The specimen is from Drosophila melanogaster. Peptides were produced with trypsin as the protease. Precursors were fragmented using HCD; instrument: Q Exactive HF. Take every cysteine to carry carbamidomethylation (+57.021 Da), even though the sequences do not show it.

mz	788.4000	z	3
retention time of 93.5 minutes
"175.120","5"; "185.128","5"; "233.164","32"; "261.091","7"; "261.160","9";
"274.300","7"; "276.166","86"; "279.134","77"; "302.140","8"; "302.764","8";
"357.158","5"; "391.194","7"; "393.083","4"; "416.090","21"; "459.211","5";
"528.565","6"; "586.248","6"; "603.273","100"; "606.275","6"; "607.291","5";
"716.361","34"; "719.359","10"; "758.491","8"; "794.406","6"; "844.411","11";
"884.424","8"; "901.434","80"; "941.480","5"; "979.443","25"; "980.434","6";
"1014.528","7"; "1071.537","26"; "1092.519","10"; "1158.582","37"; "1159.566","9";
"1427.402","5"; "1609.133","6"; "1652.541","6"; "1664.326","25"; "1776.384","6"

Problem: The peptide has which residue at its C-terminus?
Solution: Arginine, written R.

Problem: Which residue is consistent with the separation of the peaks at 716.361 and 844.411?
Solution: Peak-to-peak difference 128.050; matches glutamine (Q), residue mass 128.059.

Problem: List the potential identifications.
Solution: LFETDIMELLSGLGQLPDDTR
Confidence in the match: secure, 99%

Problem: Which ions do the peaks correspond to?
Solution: [(175.120, "y1"), (233.164, "a2"), (261.091, "ME internal"), (261.160, "b2"), (276.166, "y2"), (302.140, "y5^2"), (391.194, "y3"), (459.211, "ETDI internal"), (586.248, "y5-NH3"), (603.273, "y5"), (606.275, "b5"), (716.361, "y6"), (719.359, "b6"), (844.411, "y7"), (884.424, "y8-NH3"), (901.434, "y8"), (979.443, "b8"), (1014.528, "y9"), (1071.537, "y10"), (1092.519, "b9"), (1158.582, "y11")]

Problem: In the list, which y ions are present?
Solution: y1, y2, y3, y5, y6, y7, y8, y9, y10 and y11.

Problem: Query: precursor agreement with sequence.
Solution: Calc. m/z 788.3982, error +2.3 ppm.

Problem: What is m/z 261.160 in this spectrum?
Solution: The identity of the m/z 261.160 peak is b2: the first 2 residues (LF), charge 1+.